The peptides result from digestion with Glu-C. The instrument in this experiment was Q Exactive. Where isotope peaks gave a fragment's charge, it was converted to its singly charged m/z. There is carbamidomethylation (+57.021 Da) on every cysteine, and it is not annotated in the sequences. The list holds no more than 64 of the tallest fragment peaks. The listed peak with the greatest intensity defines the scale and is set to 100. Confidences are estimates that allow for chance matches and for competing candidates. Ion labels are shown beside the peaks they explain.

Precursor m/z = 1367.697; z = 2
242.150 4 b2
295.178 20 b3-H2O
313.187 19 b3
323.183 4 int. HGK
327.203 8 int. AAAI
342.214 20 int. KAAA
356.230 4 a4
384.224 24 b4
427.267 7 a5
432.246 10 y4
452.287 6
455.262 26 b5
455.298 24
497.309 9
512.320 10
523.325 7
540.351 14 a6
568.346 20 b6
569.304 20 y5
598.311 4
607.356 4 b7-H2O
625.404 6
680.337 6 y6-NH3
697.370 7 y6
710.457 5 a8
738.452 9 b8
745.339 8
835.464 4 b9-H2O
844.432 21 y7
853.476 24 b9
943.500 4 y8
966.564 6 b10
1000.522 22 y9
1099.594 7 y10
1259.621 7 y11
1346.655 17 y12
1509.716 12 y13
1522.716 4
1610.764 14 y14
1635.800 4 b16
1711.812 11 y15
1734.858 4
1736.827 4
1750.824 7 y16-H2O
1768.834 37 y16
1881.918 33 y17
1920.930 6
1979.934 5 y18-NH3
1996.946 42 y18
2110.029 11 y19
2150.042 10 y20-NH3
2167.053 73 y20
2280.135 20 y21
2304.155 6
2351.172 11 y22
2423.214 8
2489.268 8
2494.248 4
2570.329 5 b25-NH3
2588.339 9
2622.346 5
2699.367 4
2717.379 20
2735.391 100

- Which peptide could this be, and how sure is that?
  (ac)-AKAAAIGIDLGTTYSCVGVFQHGKVE
ID confidence: 0.98